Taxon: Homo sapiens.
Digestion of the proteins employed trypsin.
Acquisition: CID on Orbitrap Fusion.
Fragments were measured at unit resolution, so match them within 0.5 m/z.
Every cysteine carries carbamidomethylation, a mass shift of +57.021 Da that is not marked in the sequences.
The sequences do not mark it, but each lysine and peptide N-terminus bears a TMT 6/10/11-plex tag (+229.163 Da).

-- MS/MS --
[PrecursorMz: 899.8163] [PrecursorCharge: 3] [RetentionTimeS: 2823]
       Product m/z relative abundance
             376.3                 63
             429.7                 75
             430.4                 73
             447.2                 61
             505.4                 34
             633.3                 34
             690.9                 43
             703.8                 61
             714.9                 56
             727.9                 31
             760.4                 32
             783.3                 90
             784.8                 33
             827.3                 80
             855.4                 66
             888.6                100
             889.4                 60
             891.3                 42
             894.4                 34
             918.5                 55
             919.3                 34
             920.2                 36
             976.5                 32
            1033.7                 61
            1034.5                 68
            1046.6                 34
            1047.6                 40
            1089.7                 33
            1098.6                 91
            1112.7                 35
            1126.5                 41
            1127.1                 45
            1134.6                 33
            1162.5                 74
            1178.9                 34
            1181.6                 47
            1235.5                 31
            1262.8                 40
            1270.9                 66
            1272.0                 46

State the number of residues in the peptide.
20 residues in total.

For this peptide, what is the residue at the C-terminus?
Residue: lysine (K).

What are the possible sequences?
LFRPDNFIFGQSGAGNNWAK - 99%

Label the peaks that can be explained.
| m/z | ion |
|---|---|
| 783.3 | b11 2+ |
| 855.4 | b13 2+ |
| 376.3 | y1 |
| 447.2 | y2 |
| 918.5 | y6 |
| 1126.5 | b18 2+ |
| 1046.6 | y8 |
| 633.3 | y3 |
| 919.3 | y6 isotope |
| 976.5 | b16 2+ |

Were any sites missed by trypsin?
Missed sites: 0.

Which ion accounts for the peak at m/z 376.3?
m/z: 376.3 | Ion: y1 | Description: the last residue (K), charge 1+

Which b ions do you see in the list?
b11, b13, b16 and b18.

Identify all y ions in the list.
y1, y2, y3, y6 and y8.